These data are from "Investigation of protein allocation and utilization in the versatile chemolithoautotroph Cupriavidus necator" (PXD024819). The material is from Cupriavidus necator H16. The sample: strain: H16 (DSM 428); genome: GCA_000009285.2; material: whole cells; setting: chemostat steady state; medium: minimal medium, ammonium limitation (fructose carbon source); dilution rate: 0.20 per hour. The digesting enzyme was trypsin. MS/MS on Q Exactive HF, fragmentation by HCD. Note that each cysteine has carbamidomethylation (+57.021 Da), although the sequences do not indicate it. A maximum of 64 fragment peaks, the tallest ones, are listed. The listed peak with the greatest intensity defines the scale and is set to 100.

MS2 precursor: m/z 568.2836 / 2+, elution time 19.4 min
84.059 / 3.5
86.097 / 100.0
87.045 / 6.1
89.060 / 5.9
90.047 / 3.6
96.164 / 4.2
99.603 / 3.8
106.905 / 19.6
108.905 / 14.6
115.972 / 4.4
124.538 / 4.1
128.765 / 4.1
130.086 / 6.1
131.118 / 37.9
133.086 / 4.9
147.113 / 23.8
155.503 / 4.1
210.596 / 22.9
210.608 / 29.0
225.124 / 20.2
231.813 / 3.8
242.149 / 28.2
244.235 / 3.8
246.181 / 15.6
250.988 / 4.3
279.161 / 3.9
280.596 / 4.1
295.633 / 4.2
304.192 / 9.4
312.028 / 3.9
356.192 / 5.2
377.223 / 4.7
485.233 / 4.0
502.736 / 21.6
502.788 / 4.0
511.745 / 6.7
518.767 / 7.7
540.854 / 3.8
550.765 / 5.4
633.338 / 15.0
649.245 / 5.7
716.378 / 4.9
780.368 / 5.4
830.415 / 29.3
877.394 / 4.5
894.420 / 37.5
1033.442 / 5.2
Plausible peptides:
#1 LQNM[+15.9949]GAQMVK: firm, 99%
Chemical formula: C46H82N14O15S2
Theoretical neutral mass: 1134.5526 Da
Precursor mass error: +0.1 ppm
Explained intensity: 53%
Backbone bonds with an ion: 7 of 9
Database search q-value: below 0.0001
Protein match: Chaperonin GroEL (groEL, Q0KDR7)
Fragment ions: 86.10 imm. L/I; 894.42 y8; 830.42 y8-CH4SO; 242.15 b2; 147.11 y1; 225.12 b2-NH3; 246.18 y2; 633.34 y6; 511.75 y9 2+; 130.09 y1-NH3; 780.37 y7; 356.19 b3; 716.38 y7-CH4SO; 377.22 y3; 877.39 y8-NH3